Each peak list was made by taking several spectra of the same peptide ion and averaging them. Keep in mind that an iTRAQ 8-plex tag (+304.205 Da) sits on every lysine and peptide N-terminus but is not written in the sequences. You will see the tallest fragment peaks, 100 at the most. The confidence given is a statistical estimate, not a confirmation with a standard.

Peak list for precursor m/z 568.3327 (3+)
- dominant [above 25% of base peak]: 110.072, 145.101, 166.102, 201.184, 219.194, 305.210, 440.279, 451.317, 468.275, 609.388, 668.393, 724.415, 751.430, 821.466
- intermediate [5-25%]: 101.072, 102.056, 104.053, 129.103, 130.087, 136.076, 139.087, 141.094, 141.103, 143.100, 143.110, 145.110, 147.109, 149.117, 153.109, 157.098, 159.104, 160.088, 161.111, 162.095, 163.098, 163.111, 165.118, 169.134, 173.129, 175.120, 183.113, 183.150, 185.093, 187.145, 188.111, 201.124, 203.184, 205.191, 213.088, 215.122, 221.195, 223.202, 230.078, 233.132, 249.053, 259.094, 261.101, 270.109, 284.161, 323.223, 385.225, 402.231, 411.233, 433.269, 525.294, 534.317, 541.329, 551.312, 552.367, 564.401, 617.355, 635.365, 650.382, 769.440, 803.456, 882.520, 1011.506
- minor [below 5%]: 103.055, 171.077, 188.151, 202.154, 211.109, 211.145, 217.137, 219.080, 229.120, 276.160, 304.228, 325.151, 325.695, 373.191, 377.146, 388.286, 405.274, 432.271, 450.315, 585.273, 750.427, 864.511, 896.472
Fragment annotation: 451.32 (y1 +K) | 552.37 (y2 +T) | 609.39 (y3 +G) | 724.42 (y4 +D) | 821.47 (y5 +P) | 411.23 (y5++) | 468.28 (b1 +Y) | 668.39 (b3 +TV) | 769.44 (b4 +T) | 882.52 (b5 +L) | 803.46 (y5-H2O) | 402.23 (y5-H2O++) | 551.31 (b2-H2O) | 650.38 (b3-H2O) | 751.43 (b4-H2O) | 864.51 (b5-H2O) | 440.28 (a1) | 541.33 (a2) | 270.11 (int(PDG)) | 136.08 (imm Y) | 305.21 (intact tag)
Suggested sequence: YTVTLPDGTK
Estimated confidence: confident
Modifications: only the fixed ones
Chemical formula: C63[13C]14H127N17[15N]2O23
Monoisotopic mass: 1701.9763 Da
Protein match: Protein YdgH (ydgH, P76177)
Protein's organism: Escherichia coli

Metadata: Derived from Escherichia coli. The data were collected using HCD fragmentation.